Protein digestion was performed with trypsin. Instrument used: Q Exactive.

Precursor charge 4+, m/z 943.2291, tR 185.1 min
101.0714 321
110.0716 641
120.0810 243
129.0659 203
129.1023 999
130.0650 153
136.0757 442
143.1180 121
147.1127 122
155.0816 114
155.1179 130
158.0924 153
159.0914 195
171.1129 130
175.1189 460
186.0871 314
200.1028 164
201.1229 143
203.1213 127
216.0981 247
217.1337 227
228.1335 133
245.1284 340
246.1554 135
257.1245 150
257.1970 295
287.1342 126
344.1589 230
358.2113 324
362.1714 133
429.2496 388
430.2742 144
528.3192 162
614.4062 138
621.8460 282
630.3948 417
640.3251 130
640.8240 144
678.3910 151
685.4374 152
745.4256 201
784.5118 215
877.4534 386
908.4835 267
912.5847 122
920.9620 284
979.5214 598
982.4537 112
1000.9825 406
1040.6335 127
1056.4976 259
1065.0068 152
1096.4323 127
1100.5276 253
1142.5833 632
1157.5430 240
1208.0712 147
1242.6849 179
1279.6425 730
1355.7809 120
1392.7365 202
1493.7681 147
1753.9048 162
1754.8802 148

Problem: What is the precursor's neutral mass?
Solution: With 1.00728 as the proton mass, (m/z − 1.00728) × 4 = 3768.887 Da.

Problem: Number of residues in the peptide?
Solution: The peptide is 35 residues long.

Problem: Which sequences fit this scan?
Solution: KKPFLAVGAGASDLTNAQC[Carbamidomethyl]SPYTIHYAYDTVALAR
Confidence: 0.99

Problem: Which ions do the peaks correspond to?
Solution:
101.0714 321 imm. Q
110.0716 641 imm. H
120.0810 243 imm. F
129.0659 203 int GA
129.1023 999 b2(2+)
130.0650 153 ?
136.0757 442 imm. Y
143.1180 121 int AV-CO
147.1127 122 ?
155.0816 114 ?
155.1179 130 ?
158.0924 153 y1-NH3
159.0914 195 ?
171.1129 130 int AV
175.1189 460 y1
186.0871 314 int NA
200.1028 164 int AQ
201.1229 143 int TV
203.1213 127 ?
216.0981 247 int TN
217.1337 227 int PF-CO
228.1335 133 int AVG
245.1284 340 int PF
246.1554 135 y2
257.1245 150 int GAGA
257.1970 295 b2
287.1342 126 int TNA
344.1589 230 int PYT-H2O
358.2113 324 int PFL
362.1714 133 int PYT
429.2496 388 int PFLA
430.2742 144 y4
528.3192 162 int PFLAV
614.4062 138 b5
621.8460 282 b13(2+)
630.3948 417 y6
640.3251 130 y11(2+)
640.8240 144 y11(2+)+i
678.3910 151 b14(2+)
685.4374 152 b6
745.4256 201 y7
784.5118 215 b7
877.4534 386 y15(2+)
908.4835 267 y8
912.5847 122 b9
920.9620 284 y16(2+)
979.5214 598 y9
982.4537 112 ?
1000.9825 406 y17(2+)
1040.6335 127 b11
1056.4976 259 y18-NH3(2+)
1065.0068 152 y18(2+)
1096.4323 127 ?
1100.5276 253 y19(2+)
1142.5833 632 y10
1157.5430 240 y20(2+)
1208.0712 147 y21(2+)
1242.6849 179 b13
1279.6425 730 y11
1355.7809 120 b14
1392.7365 202 y12
1493.7681 147 y13
1753.9048 162 y15
1754.8802 148 ?

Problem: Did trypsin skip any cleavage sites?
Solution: The enzyme failed to cut after K1, giving a count of 1.

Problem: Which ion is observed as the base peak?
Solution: Peak m/z 129.1023 -> b2(2+): the first 2 residues (KK), charge 2+.

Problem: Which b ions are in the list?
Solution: b2, b5, b6, b7, b9, b11, b13 and b14.

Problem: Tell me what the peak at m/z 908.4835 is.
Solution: It is y8 at m/z 908.4835: the last 8 residues (YDTVALAR), charge 1+.